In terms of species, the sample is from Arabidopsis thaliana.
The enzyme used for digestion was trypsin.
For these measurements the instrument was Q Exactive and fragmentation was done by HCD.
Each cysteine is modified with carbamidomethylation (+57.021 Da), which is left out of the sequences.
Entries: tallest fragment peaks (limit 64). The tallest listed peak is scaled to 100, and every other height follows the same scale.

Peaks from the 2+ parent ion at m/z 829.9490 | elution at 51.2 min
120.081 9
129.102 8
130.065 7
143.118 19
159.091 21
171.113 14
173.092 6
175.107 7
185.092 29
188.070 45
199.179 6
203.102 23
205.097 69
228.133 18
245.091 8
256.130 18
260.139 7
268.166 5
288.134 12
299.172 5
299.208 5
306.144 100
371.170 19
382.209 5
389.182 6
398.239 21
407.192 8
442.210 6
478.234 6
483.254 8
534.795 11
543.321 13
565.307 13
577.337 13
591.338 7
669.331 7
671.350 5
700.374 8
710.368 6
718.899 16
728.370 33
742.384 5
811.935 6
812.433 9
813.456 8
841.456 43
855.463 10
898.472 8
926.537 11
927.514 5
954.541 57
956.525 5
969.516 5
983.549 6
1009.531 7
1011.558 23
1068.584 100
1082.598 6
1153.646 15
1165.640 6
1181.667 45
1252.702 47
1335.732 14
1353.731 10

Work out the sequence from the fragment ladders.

A precursor at m/z 829.9490 with charge 2+ means a neutral mass of 1657.883 Da.

Stepping through the y ions from the C-terminus, beginning from water plus a proton (19.018):
y1 205.097: +186.079 = W
y2 306.144: +101.047 = T
y3 407.192: +101.048 = T
y4 478.234: +71.042 = A
From the last y ion to the whole peptide (MH+): 1180.66 = an unassigned stretch

b ladder (N-terminus first), start = proton (1.007):
b2 171.113: +170.106 = maybe A + V, or G + L/I; order not shown
b3 228.133: +57.020 = G
b(n) 565.307: +337.174 = an unassigned stretch
b(n) 728.370: +163.063 = Y
b(n) 841.456: +113.086 = L/I
b(n) 954.541: +113.085 = L/I
b(n) 1011.558: +57.017 = G
b(n) 1068.584: +57.026 = G
b(n) 1181.667: +113.083 = L/I
b(n) 1252.702: +71.035 = A
From: last b ion; to: whole peptide (MH+ - H2O); difference: 388.18 = an unassigned stretch

That gives [gap 170.106]G[gap 337.174]YLLGGLATTW; these steps do not settle the rest. L stands for leucine or isoleucine, which have the same mass.

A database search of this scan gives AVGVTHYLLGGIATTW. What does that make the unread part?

Gap 170.106 -> AV (170.106)
Gap 337.174 -> VTH (337.175)
Total: 1657.883 Da calculated, 1657.883 Da from the precursor.

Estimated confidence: 0.99
Peak assignments:
143.118 a2
159.091 immonium W
171.113 b2
173.092 internal-AT
175.107 internal-TT-CO
185.092 internal-TT-H2O
203.102 internal-TT
205.097 y1
228.133 b3
288.134 y2-H2O
299.172 internal-GGIA
306.144 y2
389.182 y3-H2O
407.192 y3
478.234 y4
534.795 b11^2
565.307 b6
591.338 b12^2
700.374 a7
718.899 b15-H2O^2
728.370 b7
813.456 a8
841.456 b8
954.541 b9
1011.558 b10
1068.584 b11
1181.667 b12
1252.702 b13
1335.732 b14-H2O